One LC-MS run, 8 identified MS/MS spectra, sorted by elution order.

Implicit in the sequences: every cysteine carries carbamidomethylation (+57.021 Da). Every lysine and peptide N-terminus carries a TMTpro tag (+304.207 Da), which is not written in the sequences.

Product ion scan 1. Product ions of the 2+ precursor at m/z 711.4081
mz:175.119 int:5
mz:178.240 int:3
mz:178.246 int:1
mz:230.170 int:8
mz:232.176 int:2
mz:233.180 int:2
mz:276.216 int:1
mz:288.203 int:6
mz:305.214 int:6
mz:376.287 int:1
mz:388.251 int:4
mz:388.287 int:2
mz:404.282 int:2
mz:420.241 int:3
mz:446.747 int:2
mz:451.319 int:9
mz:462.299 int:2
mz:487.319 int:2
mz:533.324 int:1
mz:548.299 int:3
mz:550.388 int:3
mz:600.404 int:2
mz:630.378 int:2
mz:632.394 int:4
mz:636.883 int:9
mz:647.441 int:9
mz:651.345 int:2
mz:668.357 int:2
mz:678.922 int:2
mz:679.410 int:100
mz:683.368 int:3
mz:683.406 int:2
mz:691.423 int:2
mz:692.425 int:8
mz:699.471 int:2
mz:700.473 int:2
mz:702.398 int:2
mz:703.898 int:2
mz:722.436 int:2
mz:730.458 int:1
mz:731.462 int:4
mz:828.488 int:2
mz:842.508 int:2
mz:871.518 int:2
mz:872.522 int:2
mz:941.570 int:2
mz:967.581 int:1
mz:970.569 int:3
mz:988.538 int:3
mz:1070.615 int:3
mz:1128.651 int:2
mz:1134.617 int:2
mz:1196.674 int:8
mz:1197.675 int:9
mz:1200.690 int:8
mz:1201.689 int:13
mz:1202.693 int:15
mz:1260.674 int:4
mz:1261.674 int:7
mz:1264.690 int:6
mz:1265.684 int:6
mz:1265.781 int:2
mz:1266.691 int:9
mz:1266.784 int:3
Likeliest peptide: M[Oxidation]QAQLLELR
Confidence in the match: 0.90
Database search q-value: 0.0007
Taxon: Homo sapiens
Fragment ions:
175.119 → y(1)
288.203 → y(2)
305.214 → tag ion
651.345 → b(3)
679.410 → prec-CH4SO++
702.398 → prec-H2O++
828.488 → b(5)-CH4SO
842.508 → y(7)
941.570 → b(6)-CH4SO
970.569 → y(8)
988.538 → b(6)-NH3
1070.615 → b(7)-CH4SO
1134.617 → b(7)

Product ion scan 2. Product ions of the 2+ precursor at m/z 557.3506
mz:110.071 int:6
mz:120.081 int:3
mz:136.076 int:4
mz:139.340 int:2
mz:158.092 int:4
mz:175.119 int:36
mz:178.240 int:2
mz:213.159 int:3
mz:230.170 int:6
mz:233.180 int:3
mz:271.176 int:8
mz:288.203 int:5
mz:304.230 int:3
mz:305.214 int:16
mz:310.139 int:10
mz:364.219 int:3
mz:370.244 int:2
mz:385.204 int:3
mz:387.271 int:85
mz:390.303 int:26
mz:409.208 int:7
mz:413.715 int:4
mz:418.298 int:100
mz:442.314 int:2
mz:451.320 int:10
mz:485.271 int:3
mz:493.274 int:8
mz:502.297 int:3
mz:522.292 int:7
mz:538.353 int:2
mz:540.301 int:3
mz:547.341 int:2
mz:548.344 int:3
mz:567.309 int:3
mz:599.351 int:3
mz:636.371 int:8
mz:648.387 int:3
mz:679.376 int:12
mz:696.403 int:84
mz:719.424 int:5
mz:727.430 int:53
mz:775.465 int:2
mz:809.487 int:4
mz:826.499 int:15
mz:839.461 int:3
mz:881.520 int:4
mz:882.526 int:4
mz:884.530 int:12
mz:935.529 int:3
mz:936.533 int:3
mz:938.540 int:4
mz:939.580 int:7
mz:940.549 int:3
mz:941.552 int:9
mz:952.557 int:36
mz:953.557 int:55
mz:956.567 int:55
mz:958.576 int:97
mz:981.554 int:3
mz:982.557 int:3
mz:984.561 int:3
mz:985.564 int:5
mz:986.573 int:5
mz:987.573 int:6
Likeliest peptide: LPPDVLR
Confidence in the match: 0.99
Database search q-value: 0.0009
Taxon: Homo sapiens
Fragment ions:
158.092 → y(1)-NH3
175.119 → y(1)
213.159 → internal VL
271.176 → y(2)-NH3
288.203 → y(2)
305.214 → tag ion
310.139 → internal PPD
370.244 → y(3)-NH3
387.271 → y(3)
390.303 → a(1)
409.208 → internal PPDV
418.298 → b(1)
485.271 → y(4)-NH3
502.297 → y(4)
522.292 → internal PPDVL
548.344 → prec-H2O++
599.351 → y(5)
679.376 → y(6)-NH3
696.403 → y(6)
727.430 → b(4)
826.499 → b(5)
939.580 → b(6)

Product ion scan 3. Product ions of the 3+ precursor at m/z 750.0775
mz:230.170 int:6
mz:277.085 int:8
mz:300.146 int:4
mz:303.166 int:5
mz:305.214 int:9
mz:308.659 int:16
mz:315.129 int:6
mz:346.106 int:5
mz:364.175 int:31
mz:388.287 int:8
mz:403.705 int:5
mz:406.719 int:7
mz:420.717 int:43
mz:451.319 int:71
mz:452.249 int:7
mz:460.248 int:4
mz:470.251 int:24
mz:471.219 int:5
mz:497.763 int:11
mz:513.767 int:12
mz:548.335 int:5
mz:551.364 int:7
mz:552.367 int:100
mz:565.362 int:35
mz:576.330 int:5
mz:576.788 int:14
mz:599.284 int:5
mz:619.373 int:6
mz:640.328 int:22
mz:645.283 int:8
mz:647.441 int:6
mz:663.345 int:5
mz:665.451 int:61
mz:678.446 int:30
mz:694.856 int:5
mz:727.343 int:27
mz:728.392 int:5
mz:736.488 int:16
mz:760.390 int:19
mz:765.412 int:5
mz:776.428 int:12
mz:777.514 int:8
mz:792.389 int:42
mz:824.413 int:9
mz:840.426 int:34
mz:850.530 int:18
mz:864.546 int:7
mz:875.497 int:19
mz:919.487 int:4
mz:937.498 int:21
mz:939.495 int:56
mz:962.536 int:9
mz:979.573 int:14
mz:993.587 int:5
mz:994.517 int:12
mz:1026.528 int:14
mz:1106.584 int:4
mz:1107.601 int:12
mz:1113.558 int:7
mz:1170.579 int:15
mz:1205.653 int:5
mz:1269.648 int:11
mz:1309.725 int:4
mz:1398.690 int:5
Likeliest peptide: M[Oxidation]M[Oxidation]QLVSSGVENALTK
Confidence in the match: 0.99
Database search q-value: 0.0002
Taxon: Homo sapiens
Fragment ions:
305.214 → tag ion
315.129 → internal ENA
451.319 → y(1)
452.249 → b(1)
552.367 → y(2)
599.284 → b(2)
647.441 → y(3)-H2O
663.345 → b(3)-CH4SO
665.451 → y(3)
727.343 → b(3)
736.488 → y(4)
776.428 → b(4)-CH4SO
840.426 → b(4)
850.530 → y(5)
875.497 → b(5)-CH4SO
939.495 → b(5)
979.573 → y(6)
1026.528 → b(6)
1106.584 → b(8)-CH4SO
1113.558 → b(7)
1170.579 → b(8)
1205.653 → b(9)-CH4SO
1269.648 → b(9)
1309.725 → y(10)
1398.690 → b(10)

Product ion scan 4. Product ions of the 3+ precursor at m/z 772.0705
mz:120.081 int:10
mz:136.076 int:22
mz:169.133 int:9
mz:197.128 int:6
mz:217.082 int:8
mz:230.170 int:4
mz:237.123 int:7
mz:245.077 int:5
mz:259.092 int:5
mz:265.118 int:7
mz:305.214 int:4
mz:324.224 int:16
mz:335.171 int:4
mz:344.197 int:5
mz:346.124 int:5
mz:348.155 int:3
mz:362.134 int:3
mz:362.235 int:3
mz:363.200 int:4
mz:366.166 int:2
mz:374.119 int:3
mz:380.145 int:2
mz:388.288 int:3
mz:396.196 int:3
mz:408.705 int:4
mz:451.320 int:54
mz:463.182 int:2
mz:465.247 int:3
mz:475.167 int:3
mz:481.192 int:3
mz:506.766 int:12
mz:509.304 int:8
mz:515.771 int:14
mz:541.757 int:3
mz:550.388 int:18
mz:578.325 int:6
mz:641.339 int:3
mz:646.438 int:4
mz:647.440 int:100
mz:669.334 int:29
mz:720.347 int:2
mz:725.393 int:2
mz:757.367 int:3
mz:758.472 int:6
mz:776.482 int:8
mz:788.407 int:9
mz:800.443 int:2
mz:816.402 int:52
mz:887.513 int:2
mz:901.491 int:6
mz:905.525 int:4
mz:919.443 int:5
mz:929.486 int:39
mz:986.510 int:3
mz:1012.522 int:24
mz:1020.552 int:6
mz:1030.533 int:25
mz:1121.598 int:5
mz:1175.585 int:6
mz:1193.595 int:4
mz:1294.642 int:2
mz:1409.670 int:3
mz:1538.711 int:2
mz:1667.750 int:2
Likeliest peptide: GFCFITYTDEEPVK
Confidence in the match: 0.99
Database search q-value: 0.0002
Taxon: Homo sapiens
Fragment ions:
120.081 → imm(F)
136.076 → imm(Y)
169.133 → internal PV-CO
197.128 → internal PV
217.082 → internal TD
237.123 → internal TY-CO
245.077 → internal DE
259.092 → internal EE
265.118 → internal TY
305.214 → tag ion
324.224 → y(3)++
346.124 → internal TDE
348.155 → internal TYT-H2O
362.134 → internal YTD-H2O
362.235 → b(1)
366.166 → internal TYT
374.119 → internal DEE
380.145 → internal YTD
451.320 → y(1)
475.167 → internal TDEE
481.192 → internal TYTD
509.304 → b(2)
550.388 → y(2)
641.339 → a(3)
647.440 → y(3)
669.334 → b(3)
758.472 → y(4)-H2O
776.482 → y(4)
788.407 → a(4)
816.402 → b(4)
887.513 → y(5)-H2O
901.491 → a(5)
905.525 → y(5)
929.486 → b(5)
1012.522 → b(6)-H2O
1020.552 → y(6)
1030.533 → b(6)
1121.598 → y(7)
1175.585 → b(7)-H2O
1193.595 → b(7)
1294.642 → b(8)
1409.670 → b(9)
1538.711 → b(10)
1667.750 → b(11)

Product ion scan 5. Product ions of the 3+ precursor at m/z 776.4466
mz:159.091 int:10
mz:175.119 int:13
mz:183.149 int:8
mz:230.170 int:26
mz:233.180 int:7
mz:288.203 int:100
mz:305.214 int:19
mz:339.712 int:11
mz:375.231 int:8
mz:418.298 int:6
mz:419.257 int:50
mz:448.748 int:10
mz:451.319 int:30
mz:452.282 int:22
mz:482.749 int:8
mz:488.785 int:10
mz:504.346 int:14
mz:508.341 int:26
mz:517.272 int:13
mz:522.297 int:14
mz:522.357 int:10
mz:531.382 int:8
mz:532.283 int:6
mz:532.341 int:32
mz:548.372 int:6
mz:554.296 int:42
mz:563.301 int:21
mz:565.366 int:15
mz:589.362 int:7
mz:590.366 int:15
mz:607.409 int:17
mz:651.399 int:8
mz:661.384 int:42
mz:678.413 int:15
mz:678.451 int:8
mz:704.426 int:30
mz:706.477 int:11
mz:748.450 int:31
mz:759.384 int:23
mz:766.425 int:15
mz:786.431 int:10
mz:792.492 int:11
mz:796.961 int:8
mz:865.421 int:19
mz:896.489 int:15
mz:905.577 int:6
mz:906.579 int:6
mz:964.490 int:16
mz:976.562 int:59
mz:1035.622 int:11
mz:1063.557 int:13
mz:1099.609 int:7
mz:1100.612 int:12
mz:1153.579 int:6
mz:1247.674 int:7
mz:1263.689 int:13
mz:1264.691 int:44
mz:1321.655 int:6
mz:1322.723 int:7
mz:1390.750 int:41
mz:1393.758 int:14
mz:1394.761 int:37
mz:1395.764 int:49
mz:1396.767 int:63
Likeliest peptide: LIM[Oxidation]AM[Oxidation]QTLIPIDEAK
Confidence in the match: 0.90
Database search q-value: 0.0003
Taxon: Homo sapiens
Fragment ions:
305.214 → tag ion
418.298 → b(1)
451.319 → y(1)
488.785 → y(6)++
504.346 → y(2)-H2O
522.357 → y(2)
531.382 → b(2)
651.399 → y(3)
678.413 → b(3)
766.425 → y(4)
896.489 → b(5)
976.562 → y(6)
Likely co-fragmented peptide: FLINLEGGDIR, 2+, precursor 775.95. Ions: y(1) 175.119, y(2) 288.203, y(5) 517.272, b(2) 565.366, b(3) 678.451, b(4) 792.492, b(5) 905.577, y(10) 1099.609, b(9) 1263.689

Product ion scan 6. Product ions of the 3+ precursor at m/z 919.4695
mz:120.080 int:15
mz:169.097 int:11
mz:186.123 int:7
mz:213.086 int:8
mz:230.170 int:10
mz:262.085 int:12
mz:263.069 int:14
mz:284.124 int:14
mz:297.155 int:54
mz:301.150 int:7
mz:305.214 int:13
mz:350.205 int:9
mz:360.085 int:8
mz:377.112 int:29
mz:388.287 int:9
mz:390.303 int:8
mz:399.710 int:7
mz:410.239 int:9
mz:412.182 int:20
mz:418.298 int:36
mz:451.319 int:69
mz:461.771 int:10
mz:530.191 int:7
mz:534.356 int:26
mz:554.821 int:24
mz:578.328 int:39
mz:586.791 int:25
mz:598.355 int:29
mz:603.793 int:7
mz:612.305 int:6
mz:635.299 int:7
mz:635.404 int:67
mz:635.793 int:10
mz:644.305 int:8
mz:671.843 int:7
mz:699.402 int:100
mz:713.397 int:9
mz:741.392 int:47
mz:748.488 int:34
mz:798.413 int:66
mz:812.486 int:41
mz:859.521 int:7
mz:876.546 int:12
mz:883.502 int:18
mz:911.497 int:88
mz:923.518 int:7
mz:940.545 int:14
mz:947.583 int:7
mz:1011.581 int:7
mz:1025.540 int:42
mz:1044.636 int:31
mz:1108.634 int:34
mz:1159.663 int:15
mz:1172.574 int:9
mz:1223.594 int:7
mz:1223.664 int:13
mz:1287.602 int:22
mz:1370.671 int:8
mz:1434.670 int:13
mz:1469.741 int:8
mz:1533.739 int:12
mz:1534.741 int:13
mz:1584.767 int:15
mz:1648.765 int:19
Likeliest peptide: LCYGLNM[Oxidation]DFVDPAQITM[Oxidation]K
Confidence in the match: 0.99
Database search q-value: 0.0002
Taxon: Homo sapiens
Fragment ions:
120.080 → imm(F)
169.097 → internal PA
213.086 → internal DP
262.085 → internal NM[Oxidation]
263.069 → internal M[Oxidation]D
284.124 → internal DPA
297.155 → internal PAQ
305.214 → tag ion
350.205 → y(3)++
377.112 → internal NM[Oxidation]D
390.303 → a(1)
410.239 → internal PAQI
412.182 → internal DPAQ
418.298 → b(1)
451.319 → y(1)
461.771 → y(5)-H2O++
534.356 → y(2)-CH4SO
554.821 → y(7)++
578.328 → b(2)
598.355 → y(2)
635.404 → y(3)-CH4SO
699.402 → y(3)
713.397 → a(3)
741.392 → b(3)
748.488 → y(4)-CH4SO
798.413 → b(4)
812.486 → y(4)
876.546 → y(5)-CH4SO
883.502 → a(5)
911.497 → b(5)
923.518 → y(5)-NH3
940.545 → y(5)
947.583 → y(6)-CH4SO
1011.581 → y(6)
1025.540 → b(6)
1044.636 → y(7)-CH4SO
1108.634 → y(7)
1159.663 → y(8)-CH4SO
1172.574 → b(7)
1223.664 → y(8)
1287.602 → b(8)
1370.671 → b(9)-CH4SO
1434.670 → b(9)
1469.741 → b(10)-CH4SO
1533.739 → b(10)
1534.741 → b(10) isotope
1584.767 → b(11)-CH4SO
1648.765 → b(11)

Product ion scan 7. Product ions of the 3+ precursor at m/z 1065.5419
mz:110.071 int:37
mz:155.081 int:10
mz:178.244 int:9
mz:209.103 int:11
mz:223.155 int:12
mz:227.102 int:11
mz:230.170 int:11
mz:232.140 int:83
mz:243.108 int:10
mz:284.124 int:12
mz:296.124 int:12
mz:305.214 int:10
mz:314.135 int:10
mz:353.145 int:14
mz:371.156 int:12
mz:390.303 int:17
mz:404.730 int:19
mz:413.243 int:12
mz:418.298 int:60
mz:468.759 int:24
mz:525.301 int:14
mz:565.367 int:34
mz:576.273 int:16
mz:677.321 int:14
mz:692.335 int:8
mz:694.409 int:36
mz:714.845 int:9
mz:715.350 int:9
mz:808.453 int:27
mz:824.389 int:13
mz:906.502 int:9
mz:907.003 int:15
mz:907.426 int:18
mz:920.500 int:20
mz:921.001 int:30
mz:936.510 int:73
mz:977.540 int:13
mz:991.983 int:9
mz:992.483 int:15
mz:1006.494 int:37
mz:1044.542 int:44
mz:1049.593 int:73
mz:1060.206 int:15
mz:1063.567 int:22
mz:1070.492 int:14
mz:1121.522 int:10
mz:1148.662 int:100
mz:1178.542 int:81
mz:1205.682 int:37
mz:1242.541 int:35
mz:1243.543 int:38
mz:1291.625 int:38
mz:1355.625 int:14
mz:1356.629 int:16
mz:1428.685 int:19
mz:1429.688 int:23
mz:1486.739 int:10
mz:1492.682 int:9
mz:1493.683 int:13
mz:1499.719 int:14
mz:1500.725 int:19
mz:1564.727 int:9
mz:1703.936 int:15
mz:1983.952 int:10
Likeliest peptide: LFENQLVGPESIAHIGDVM[Oxidation]FTGTADGR
Confidence in the match: 0.99
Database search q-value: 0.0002
Taxon: Homo sapiens
Fragment ions:
110.071 → imm(H)
155.081 → internal GP
209.103 → internal AH
227.102 → internal PE
232.140 → y(2)
243.108 → internal NQ
284.124 → internal GPE
296.124 → internal PES-H2O
305.214 → tag ion
314.135 → internal PES
371.156 → internal GPES
390.303 → a(1)
418.298 → b(1)
565.367 → b(2)
576.273 → y(6)
677.321 → y(7)
694.409 → b(3)
808.453 → b(4)
824.389 → y(8)
907.426 → y(9)-CH4SO
920.500 → b(14)++
921.001 → b(14)++ isotope
936.510 → b(5)
1006.494 → y(10)-CH4SO
1049.593 → b(6)
1070.492 → y(10)
1121.522 → y(11)-CH4SO
1148.662 → b(7)
1178.542 → y(12)-CH4SO
1205.682 → b(8)
1242.541 → y(12)
1243.543 → y(12) isotope
1291.625 → y(13)-CH4SO
1355.625 → y(13)
1356.629 → y(13) isotope
1428.685 → y(14)-CH4SO
1429.688 → y(14)-CH4SO isotope
1492.682 → y(14)
1493.683 → y(14) isotope
1499.719 → y(15)-CH4SO
1500.725 → y(15)-CH4SO isotope

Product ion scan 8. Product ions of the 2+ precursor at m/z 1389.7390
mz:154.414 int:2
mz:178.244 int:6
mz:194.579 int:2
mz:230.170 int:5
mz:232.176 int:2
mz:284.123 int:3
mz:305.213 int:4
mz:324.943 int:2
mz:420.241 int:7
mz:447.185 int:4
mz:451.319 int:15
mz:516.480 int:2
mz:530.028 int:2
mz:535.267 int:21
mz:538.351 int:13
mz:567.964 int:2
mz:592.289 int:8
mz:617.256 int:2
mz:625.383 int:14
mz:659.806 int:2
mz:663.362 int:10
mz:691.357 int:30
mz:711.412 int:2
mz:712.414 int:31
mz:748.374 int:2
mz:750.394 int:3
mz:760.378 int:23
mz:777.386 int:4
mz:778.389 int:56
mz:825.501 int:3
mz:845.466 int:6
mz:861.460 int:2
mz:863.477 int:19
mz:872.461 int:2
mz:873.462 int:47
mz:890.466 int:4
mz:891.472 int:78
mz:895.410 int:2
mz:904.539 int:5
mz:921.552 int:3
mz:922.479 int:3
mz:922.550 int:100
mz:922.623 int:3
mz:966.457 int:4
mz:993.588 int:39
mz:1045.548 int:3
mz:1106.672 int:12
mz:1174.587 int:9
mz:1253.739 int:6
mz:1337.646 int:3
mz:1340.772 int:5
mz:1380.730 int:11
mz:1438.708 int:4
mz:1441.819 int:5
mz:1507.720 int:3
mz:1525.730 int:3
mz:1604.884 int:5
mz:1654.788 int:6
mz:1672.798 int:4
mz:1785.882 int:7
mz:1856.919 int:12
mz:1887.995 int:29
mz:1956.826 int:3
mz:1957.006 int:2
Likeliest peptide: DDGVSIPGEYTSFLAPISSSK
Confidence in the match: 0.99
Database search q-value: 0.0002
Taxon: Homo sapiens
Fragment ions:
284.123 → internal PGE
305.213 → tag ion
420.241 → b(1)
447.185 → internal PGEY
451.319 → y(1)
535.267 → b(2)
538.351 → y(2)
592.289 → b(3)
625.383 → y(3)
663.362 → a(4)
691.357 → b(4)
712.414 → y(4)
750.394 → a(5)
760.378 → b(5)-H2O
778.389 → b(5)
825.501 → y(5)
863.477 → a(6)
873.462 → b(6)-H2O
891.472 → b(6)
904.539 → y(6)-H2O
922.550 → y(6)
993.588 → y(7)
1045.548 → b(8)
1106.672 → y(8)
1174.587 → b(9)
1253.739 → y(9)
1337.646 → b(10)
1340.772 → y(10)
1380.730 → prec-H2O++
1438.708 → b(11)
1441.819 → y(11)
1507.720 → b(12)-H2O
1525.730 → b(12)
1604.884 → y(12)
1654.788 → b(13)-H2O
1672.798 → b(13)
1785.882 → b(14)
1856.919 → b(15)
1887.995 → y(15)

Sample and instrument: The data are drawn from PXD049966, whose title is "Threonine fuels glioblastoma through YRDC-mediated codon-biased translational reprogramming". Biological source: Homo sapiens. The study asks how threonine and the tRNA t6A-modifying enzyme YRDC support elevated translation in glioblastoma stem cells. Proteomes of patient-derived glioblastoma stem cells grown in control or threonine-altered medium were compared using multiplexed TMTpro labelling. Conditions of this sample: strain: GSC456; material: glioblastoma stem cells; health: glioblastoma; fraction: 04. Protease used: trypsin. Acquisition: HCD on Orbitrap Fusion Lumos.